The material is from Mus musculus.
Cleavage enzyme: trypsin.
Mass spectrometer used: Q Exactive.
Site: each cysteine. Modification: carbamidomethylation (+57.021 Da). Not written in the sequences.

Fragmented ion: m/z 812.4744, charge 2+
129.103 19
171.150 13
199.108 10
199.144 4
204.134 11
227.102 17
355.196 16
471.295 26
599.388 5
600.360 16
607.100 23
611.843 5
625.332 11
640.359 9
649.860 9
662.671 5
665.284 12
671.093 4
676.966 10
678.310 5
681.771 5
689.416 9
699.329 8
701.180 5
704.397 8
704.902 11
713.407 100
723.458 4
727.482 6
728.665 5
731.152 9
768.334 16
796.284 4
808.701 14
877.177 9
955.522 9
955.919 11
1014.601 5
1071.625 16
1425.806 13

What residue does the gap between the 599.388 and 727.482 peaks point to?
The peaks are 128.094 apart, matching lysine (K) with residue mass 128.095.

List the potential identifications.
VVPEKGTADKKPAVGK
Est. probability: 99%

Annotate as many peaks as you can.
204.134  y2 +GK
471.295  y5 +PAV
599.388  y6 +K
727.482  y7 +K
1014.601  y10 +TAD
1071.625  y11 +G
600.360  y12++ +K
1425.806  y14 +PE
713.407  y14++
199.144  b2 +VV
129.103  y1-H2O
704.397  y14-H2O++
171.150  a2
199.108  int(PE-CO)
227.102  int(PE)
355.196  int(PEK)
704.902  y14-H2O++ isotope

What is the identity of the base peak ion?
The ion y14++ gives the peak at m/z 713.407; it corresponds to the last 14 residues (PEKGTADKKPAVGK), charge 2+.

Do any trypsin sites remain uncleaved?
Missed cleavage count: 2; located after K5 and K10.

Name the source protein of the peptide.
Large ribosomal subunit protein uL4 (Rpl4, Q9D8E6), residues 368 to 383.